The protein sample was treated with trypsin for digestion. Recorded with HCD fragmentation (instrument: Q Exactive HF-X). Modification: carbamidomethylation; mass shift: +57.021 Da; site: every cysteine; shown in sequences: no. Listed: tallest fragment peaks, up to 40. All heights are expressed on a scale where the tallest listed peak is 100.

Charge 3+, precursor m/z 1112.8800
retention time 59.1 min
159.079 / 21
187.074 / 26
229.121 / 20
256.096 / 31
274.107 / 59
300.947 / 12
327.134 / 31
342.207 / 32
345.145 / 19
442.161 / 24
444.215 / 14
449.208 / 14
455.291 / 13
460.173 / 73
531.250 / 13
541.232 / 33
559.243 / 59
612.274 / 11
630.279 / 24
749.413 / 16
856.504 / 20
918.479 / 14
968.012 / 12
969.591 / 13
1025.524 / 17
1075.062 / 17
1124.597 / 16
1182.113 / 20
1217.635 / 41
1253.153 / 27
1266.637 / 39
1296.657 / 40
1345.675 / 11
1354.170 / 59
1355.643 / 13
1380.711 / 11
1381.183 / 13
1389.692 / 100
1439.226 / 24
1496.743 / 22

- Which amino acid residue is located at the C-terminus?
  K = lysine.

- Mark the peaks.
  a2 at 159.079, b2 at 187.074, b3-18 at 256.096, b3 at 274.107, b4-18 at 327.134, b4 at 345.145, b5-18 at 442.161, internal KGEE at 444.215, b5 at 460.173, a6 at 531.250, b6-18 at 541.232, b6 at 559.243, b7-18 at 612.274, b7 at 630.279, y7 at 749.413, y17^2 at 918.479, y18^2 at 968.012, y19^2 at 1025.524, y20^2 at 1075.062, y21^2 at 1124.597, y22^2 at 1182.113, y23^2 at 1217.635, y24^2 at 1253.153, y25^2 at 1296.657, y26^2 at 1354.170, y27-17^2 at 1381.183, y27^2 at 1389.692, y28^2 at 1439.226, y29^2 at 1496.743

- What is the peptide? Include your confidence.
  DASADVADSAADVVDVATDKGEEIKDTVTETAK [99%]

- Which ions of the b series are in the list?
  b2, b3, b4, b5, b6 and b7.

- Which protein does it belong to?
  YtxH domain-containing protein (RAK27_06805, A0AAW9K207, Carnobacterium maltaromaticum), residues 108 to 140.